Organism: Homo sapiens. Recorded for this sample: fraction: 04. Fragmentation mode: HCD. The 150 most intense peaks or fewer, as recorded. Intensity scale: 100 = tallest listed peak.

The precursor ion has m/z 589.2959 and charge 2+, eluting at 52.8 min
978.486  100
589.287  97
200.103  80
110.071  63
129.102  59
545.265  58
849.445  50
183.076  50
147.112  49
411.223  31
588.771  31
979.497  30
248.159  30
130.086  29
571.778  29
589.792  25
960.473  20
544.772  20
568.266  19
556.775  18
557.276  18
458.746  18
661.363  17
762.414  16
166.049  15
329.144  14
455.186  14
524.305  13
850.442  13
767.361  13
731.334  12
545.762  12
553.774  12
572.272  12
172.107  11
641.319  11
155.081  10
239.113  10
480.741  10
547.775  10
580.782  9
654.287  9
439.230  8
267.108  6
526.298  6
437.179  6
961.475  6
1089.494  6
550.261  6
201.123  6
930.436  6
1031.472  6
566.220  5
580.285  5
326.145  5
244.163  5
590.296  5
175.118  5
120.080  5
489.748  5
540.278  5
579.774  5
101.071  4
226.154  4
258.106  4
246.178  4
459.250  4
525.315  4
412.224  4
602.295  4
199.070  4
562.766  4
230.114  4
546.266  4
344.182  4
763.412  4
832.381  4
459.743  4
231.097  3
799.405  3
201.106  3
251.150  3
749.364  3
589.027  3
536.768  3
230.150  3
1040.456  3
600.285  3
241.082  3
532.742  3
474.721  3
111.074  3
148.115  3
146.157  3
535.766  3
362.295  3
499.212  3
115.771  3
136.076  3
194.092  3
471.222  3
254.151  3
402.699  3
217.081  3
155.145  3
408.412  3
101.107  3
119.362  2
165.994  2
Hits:
1. AQESTHIYTK [confident, 99%]
Mods: none; Chemical formula: C51H80N14O18; Precursor mass error: -0.2 ppm; From protein: Sulfite oxidase, mitochondrial (SUOX, P51687); Protein positions: 78-87
Matched peaks: 978.486 (y8); 200.103 (b2); 110.071 (H immonium); 129.102 (y1-H2O); 545.265 (y9-NH3^2+); 849.445 (y7); 183.076 (b2-NH3); 147.112 (y1); 411.223 (y3); 979.497 (y8 isotope); 248.159 (y2); 130.086 (y1-NH3); 960.473 (y8-H2O); 544.772 (y9-H2O^2+); 661.363 (y5); 762.414 (y6); 329.144 (b3); 455.186 (int(ESTH)); 524.305 (y4); 850.442 (y7 isotope); 767.361 (b7); 545.762 (y9-NH3^2+ isotope); 553.774 (y9^2+); 172.107 (a2); 239.113 (int(TH)); 480.741 (y8-H2O^2+); 580.782 (parent-NH3^2+); 654.287 (b6); 439.230 (int(STHI)); 961.475 (y8-H2O isotope); 930.436 (b8); 1031.472 (b9); 580.285 (parent-H2O^2+); 326.145 (int(STH)); 489.748 (y8^2+); 101.071 (Q immonium); 258.106 (int(QE)); 412.224 (y3 isotope); 199.070 (int(ES-H2O)); 230.114 (int(QE-CO)); 546.266 (y9-NH3^2+ 2nd isotope); 763.412 (y6 isotope); 201.106 (b2 isotope); 251.150 (int(HI)); 749.364 (b7-H2O); 230.150 (y2-H2O); 111.074 (H immonium isotope); 148.115 (y1 isotope); 499.212 (b5-H2O); 136.076 (Y immonium); 217.081 (int(ES)); 101.107 (K immonium)